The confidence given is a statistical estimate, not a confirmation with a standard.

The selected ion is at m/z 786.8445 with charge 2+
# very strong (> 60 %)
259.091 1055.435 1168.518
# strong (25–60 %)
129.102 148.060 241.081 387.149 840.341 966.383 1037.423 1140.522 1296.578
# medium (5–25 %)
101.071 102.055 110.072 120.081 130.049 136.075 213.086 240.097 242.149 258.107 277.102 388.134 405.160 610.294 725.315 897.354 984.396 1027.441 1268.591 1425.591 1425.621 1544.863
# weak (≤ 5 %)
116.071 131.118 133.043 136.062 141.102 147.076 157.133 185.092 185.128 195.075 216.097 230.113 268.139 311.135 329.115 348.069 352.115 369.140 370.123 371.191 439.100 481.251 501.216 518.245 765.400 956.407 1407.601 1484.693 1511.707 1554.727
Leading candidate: [Gln->pyro-Glu]-QRVNEDDGSALQEE (secure)
Mods: cyclisation to pyroglutamate on the N-terminus
Calculated mass: 1571.6700 Da
Precursor error: +2.9 ppm
Bonds covered: 10 of 13
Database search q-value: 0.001
Observed mass: 1571.674 Da
Annotation:
ion	m/z
Imm-Q	101.071
Imm-E	102.055
y1-18	130.049
y1	148.060
internal AL-28	157.133
internal AL	185.128
internal GSA	216.097
internal QE-28	230.113
internal QE-18	240.097
internal LQ	242.149
internal QE	258.107
y2-18	259.091
b2	268.139
y2	277.102
internal LQE	371.191
y3-18	387.149
y3-17	388.134
y3	405.160
b4	481.251
y4-17	501.216
y4	518.245
b5	610.294
b6	725.315
b7	840.341
a9	956.407
b9-18	966.383
b9	984.396
a10	1027.441
b10-18	1037.423
b10	1055.435
a11	1140.522
b11	1168.518
b12	1296.578
b13-18	1407.601
b13	1425.621

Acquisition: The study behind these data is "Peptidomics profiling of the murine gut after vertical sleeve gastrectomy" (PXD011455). Sample origin: Mus musculus. Conditions of this sample: extract: 80% acetonitrile supernatant, HLB solid phase extraction, reduced and alkylated peptides. Which protease was used? None; the peptides were measured undigested. The peptides were measured on Q Exactive.